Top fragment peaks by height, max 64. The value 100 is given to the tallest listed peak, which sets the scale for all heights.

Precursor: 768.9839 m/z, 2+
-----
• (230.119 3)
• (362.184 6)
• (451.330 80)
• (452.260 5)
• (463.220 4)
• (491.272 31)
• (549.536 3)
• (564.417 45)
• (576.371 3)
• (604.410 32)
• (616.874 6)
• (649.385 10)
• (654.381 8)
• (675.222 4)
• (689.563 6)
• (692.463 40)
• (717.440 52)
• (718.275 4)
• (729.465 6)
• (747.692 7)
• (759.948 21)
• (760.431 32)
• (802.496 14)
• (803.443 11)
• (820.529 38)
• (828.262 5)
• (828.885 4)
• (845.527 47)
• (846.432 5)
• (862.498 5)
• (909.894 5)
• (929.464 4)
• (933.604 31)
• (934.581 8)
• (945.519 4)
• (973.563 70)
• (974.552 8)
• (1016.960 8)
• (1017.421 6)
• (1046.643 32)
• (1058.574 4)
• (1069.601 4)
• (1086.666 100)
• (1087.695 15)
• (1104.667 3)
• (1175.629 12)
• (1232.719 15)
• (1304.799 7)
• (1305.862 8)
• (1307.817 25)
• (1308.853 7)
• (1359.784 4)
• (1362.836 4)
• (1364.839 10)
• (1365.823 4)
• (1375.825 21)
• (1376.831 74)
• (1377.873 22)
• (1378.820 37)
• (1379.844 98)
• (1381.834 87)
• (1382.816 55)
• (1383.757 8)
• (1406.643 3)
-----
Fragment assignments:
* 451.330 = y1
* 491.272 = b2
* 564.417 = y2
* 576.371 = a3
* 692.463 = y3
* 717.440 = b4
* 820.529 = y4
* 845.527 = b5
* 933.604 = y5
* 973.563 = b6
* 974.552 = b6 isotope
* 1069.601 = b7-17
* 1086.666 = b7
Interpretation: [+304.2071]-GELLQQIK[+304.2071], 99%
Modified residues: a TMTpro tag on the N-terminus and a TMTpro tag on K8
Formula: C57[13C]14H123N13[15N]4O19
Theoretical neutral mass: 1535.9532 Da
Mass error: +0.0 ppm
Intensity explained: 41%
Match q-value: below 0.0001
Observed mass: 1535.953 Da
Residues the ladder does not order: G1-E2

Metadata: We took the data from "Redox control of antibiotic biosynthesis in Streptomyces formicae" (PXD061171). Source organism: Streptomyces formicae. Experimental condition: material: whole-cell biomass; medium: SFM agar; time: 5 days growth. Digestion: trypsin. Fragmentation by CID; spectra measured on Orbitrap Eclipse.